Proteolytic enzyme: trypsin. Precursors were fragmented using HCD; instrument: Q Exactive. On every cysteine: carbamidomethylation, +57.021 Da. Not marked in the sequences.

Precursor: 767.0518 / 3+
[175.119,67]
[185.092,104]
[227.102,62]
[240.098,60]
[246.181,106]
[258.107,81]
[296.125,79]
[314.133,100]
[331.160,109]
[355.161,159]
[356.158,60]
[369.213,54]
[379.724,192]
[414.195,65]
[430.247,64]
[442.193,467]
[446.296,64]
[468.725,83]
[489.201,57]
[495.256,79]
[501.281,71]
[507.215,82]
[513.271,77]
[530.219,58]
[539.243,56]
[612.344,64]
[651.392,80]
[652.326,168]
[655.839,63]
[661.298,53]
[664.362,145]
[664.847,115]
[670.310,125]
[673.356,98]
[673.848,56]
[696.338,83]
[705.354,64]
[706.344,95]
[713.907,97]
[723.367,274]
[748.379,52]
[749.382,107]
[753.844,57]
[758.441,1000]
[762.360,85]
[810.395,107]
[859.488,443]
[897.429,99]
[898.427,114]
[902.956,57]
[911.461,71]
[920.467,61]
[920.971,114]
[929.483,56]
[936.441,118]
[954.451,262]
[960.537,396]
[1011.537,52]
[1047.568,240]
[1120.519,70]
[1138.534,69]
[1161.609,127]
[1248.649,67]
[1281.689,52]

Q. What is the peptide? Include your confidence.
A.
1. SPEQPLASSGPSNSTTPNTTVVK | near certain, 98%

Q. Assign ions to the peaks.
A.
185.09,b2
227.10,int(PE)
240.10,int(EQ-18)
246.18,y2
258.11,int(EQ)
296.13,b3-18
314.13,b3
355.16,int(PEQ)
356.16,int(GPSN)
369.21,int(PLAS)
379.72,y7(2+)
414.20,a4
430.25,y8(2+)
442.19,b4
446.30,y4
539.24,b5
652.33,b6
673.36,y13(2+)
705.35,b7-18
706.34,b7-17
723.37,b7
758.44,y7
810.40,b8
859.49,y8
897.43,b9
898.43,b9 13C
920.47,y19-18(2+)
920.97,y19-17(2+)
929.48,y19(2+)
936.44,b10-18
954.45,b10
960.54,y9
1047.57,y10
1120.52,b12-18
1138.53,b12
1161.61,y11
1248.65,y12

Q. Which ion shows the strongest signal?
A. m/z 758.441 = y7; the last 7 residues (PNTTVVK), charge 1+.

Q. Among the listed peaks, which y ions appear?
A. y2, y4, y7, y8, y9, y10, y11, y12, y13 and y19.

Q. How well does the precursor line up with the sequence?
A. The calculated m/z equals 767.0519; accordingly, the error equals -0.2 ppm.

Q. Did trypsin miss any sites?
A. No site was missed.